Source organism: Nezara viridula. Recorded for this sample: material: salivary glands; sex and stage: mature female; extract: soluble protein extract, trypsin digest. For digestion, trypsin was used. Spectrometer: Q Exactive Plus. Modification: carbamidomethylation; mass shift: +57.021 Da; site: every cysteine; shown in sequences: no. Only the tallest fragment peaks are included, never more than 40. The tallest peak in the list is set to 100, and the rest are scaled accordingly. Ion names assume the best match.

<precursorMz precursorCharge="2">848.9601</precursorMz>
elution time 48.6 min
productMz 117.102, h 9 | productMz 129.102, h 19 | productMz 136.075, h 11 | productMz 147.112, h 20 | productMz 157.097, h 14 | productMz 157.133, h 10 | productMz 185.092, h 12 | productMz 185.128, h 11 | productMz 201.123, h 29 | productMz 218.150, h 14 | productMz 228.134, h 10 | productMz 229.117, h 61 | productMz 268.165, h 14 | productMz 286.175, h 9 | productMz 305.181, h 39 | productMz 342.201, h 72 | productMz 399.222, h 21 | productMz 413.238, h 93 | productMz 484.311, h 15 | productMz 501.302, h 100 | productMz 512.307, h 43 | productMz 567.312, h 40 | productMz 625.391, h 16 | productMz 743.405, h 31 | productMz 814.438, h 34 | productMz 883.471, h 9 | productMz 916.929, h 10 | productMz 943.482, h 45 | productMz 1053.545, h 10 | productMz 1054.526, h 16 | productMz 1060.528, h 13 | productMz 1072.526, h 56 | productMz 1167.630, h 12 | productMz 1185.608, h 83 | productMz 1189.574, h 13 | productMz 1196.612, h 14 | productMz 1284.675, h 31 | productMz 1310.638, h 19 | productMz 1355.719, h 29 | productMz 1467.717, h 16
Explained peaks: 129.102 -> y(1)-H2O | 147.112 -> y(1) | 157.133 -> internal IA-CO | 185.128 -> internal IA | 201.123 -> a(2) | 218.150 -> y(2) | 229.117 -> b(2) | 305.181 -> y(3) | 342.201 -> b(3) | 413.238 -> b(4) | 484.311 -> a(5) | 501.302 -> y(5) | 512.307 -> b(5) | 625.391 -> b(6) | 743.405 -> y(7) | 814.438 -> y(8) | 883.471 -> b(8) | 943.482 -> y(9) | 1072.526 -> y(10) | 1185.608 -> y(11) | 1196.612 -> b(11) | 1284.675 -> y(12) | 1355.719 -> y(13)
Plausible peptides:
  DLIAVLEEANQPVSAK (99%)
Mods: none | Molecular formula: C74H125N19O26 | Calculated mass: 1695.9043 Da | Intensity explained: 78% | Backbone bonds with an ion: 12 of 15 | Protein match: RNA helicase (NEZAVI_LOCUS8329, A0A9P0HB55) | Protein positions: 517-532 | Observed mass: 1695.906 Da | Stretches of unproven order: D1-L2, N10-Q11, P12-V13